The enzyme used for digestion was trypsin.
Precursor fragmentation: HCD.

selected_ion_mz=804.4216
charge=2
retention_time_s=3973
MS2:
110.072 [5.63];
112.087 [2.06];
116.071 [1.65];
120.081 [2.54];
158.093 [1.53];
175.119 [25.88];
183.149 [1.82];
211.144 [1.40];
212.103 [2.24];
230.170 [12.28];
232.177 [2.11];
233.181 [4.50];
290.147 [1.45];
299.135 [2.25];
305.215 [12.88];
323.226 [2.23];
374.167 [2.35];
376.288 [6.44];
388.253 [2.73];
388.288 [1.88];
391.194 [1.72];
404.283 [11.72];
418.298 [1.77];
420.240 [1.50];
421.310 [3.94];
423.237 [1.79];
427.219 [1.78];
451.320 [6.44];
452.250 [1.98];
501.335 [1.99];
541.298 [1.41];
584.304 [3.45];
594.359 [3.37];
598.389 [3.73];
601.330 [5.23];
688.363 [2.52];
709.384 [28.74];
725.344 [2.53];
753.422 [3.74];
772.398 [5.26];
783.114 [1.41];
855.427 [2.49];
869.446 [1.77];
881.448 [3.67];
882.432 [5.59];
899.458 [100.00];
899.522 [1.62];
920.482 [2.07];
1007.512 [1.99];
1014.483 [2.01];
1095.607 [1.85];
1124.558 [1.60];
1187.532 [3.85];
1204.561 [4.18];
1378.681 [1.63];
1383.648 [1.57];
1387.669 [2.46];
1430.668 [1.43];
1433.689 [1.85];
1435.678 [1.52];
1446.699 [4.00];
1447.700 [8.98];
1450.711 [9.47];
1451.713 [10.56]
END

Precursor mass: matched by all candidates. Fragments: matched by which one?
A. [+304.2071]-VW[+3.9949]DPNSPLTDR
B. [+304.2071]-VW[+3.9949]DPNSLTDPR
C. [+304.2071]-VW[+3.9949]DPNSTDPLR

The answer is [+304.2071]-VW[+3.9949]DPNSPLTDR, option A.

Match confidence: 90%
Peaks accounted for:
- 112.087: R-NH3 immonium
- 158.093: y_1-NH3
- 175.119: y_1
- 183.149: PL-CO internal
- 211.144: PL internal
- 212.103: PN internal
- 290.147: y_2
- 299.135: PNS internal
- 305.215: intact tag
- 374.167: y_3-NH3
- 376.288: a_1
- 391.194: y_3
- 404.283: b_1
- 427.219: PLTD internal
- 584.304: y_5-NH3
- 594.359: b_2
- 601.330: y_5
- 688.363: y_6
- 709.384: b_3
- 881.448: y_8-H2O
- 882.432: y_8-NH3
- 899.458: y_8
- 920.482: b_5
- 1007.512: b_6
- 1014.483: y_9
- 1187.532: y_10-NH3
- 1204.561: y_10